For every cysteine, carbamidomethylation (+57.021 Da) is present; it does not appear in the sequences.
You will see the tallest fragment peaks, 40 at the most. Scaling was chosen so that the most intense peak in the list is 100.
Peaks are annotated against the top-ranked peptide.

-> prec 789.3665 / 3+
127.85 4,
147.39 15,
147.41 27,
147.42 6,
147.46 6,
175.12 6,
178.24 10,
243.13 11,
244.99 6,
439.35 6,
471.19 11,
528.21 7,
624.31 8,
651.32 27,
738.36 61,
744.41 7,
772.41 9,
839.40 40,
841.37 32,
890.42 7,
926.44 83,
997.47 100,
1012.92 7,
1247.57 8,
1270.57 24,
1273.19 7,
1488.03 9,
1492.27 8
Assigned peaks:
- 175.12: y1+
- 243.13: b2+
- 471.19: internal-PGGSGD
- 651.32: y6+
- 738.36: y7+
- 839.40: y8+
- 841.37: b10+
- 926.44: y9+
- 997.47: y10+
Peptide call: LEAGPGGSGDPTSSGVASTSGFQSGR (good)
PTMs: none
Molecular formula: C96H152N30O40
Calculated mass: 2365.0782 Da
Precursor error: -0.2 ppm
Source protein: Transcription initiation factor TFIID subunit 4 isoform X1 (LOC113504292, A0A7E5WNR5)
Measured neutral mass: 2365.078 Da
Residues the ladder does not order: L1-E2, A3-D10, P11-V16, G21-G25

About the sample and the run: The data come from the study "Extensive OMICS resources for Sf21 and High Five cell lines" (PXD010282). The study's record names Spodoptera frugiperda and Trichoplusia ni. The sample: strain: High Five; material: cells; extract: tryptic peptides, high pH reversed-phase prefractionated; method: MaxQuant Andromeda peak list, HCD FTMS. Protease used: trypsin. Fragment peaks have been charge-reduced to 1+ wherever their charge could be determined.